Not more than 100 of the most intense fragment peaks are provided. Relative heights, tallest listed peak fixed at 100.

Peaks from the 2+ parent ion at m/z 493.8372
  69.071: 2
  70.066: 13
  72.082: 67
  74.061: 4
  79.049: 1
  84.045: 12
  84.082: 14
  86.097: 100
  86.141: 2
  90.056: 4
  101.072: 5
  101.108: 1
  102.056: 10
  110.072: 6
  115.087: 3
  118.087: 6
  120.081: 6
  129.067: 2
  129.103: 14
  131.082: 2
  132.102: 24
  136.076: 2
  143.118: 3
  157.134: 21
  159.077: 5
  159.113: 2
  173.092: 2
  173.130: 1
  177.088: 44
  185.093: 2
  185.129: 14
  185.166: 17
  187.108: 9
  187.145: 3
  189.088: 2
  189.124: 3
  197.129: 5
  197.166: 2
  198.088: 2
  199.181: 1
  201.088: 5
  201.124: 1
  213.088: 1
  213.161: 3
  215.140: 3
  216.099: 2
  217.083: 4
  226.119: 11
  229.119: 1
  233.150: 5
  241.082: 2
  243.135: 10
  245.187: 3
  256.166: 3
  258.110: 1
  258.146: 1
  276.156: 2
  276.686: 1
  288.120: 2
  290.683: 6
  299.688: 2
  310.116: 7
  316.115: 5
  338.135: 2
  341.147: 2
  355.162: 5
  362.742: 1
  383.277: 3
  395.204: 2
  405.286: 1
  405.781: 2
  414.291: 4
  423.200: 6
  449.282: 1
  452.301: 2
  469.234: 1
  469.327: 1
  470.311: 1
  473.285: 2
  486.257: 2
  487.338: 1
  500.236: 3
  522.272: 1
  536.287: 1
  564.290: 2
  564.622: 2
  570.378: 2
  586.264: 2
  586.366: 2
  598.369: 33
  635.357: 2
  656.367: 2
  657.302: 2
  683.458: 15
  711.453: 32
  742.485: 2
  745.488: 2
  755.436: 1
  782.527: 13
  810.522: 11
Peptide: KLSKIATLL
Assignment confidence: very low, 35%
Close rivals: something else [medium, 65%]
Measured neutral mass: 985.660 Da
Peak assignments: T immonium (74.061); K-NH3 immonium (84.082); L/I immonium (86.097); a(1) (101.108); y(1) (132.102); y(2) (245.187); b(7)-H2O^2 (362.742); b(7) (742.485); y(7) (745.488)

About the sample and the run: The origin of the sample is Homo sapiens. No enzymatic digestion preceded the measurement of these peptides. Which instrument and fragmentation? Q Exactive HF and HCD.